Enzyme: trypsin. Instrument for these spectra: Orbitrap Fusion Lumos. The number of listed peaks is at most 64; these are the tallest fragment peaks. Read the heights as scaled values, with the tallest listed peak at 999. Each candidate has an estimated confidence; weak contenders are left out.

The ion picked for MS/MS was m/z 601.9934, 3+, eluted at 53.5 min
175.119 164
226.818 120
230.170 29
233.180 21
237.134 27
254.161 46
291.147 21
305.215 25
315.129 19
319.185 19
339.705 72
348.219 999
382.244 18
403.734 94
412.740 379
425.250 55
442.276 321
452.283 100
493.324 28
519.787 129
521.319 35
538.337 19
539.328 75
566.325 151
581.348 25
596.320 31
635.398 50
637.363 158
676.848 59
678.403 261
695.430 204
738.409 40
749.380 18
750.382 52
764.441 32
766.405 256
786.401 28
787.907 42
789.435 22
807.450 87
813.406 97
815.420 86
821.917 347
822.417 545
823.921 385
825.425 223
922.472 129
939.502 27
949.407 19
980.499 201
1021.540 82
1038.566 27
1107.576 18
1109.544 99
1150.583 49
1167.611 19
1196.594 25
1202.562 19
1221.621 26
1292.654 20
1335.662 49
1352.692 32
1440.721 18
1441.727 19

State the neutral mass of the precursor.
In daltons, 1802.958, from (m/z − 1.00728) × 3.

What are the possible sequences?
[TMTpro]-FNAEVDEPRPGLR (99%)

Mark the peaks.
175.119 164 y1
226.818 120 ?
230.170 29 ?
233.180 21 ?
237.134 27 ?
254.161 46 internal PR
291.147 21 ?
305.215 25 whole tag
315.129 19 internal NAE
319.185 19 ?
339.705 72 y6-NH3²⁺
348.219 999 y6²⁺
382.244 18 ?
403.734 94 y7-H2O²⁺
412.740 379 y7²⁺
425.250 55 y4-NH3
442.276 321 y4
452.283 100 b1
493.324 28 ?
519.787 129 y9²⁺
521.319 35 internal PRPGL
538.337 19 ?
539.328 75 ?
566.325 151 b2
581.348 25 y5-NH3
596.320 31 precursor-NH3³⁺
635.398 50 ?
637.363 158 b3
676.848 59 y12²⁺
678.403 261 y6-NH3
695.430 204 y6
738.409 40 a4
749.380 18 b4-NH3
750.382 52 b11-NH3²⁺
764.441 32 ?
766.405 256 b4
786.401 28 ?
787.907 42 ?
789.435 22 ?
807.450 87 y7-NH3
813.406 97 ?
815.420 86 ?
821.917 347 ?
822.417 545 ?
823.921 385 ?
825.425 223 ?
922.472 129 y8-NH3
939.502 27 y8
949.407 19 ?
980.499 201 b6
1021.540 82 y9-NH3
1038.566 27 y9
1107.576 18 ?
1109.544 99 b7
1150.583 49 y10-NH3
1167.611 19 y10
1196.594 25 ?
1202.562 19 ?
1221.621 26 y11-NH3
1292.654 20 ?
1335.662 49 y12-NH3
1352.692 32 y12
1440.721 18 ?
1441.727 19 b10-H2O

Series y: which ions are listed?
y1, y4, y6, y7, y8, y9, y10 and y12.

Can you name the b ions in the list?
b1, b2, b3, b4, b6 and b7.

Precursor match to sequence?
Against the calculated m/z of 601.9939, the error is -0.9 ppm.

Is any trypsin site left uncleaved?
Zero missed sites.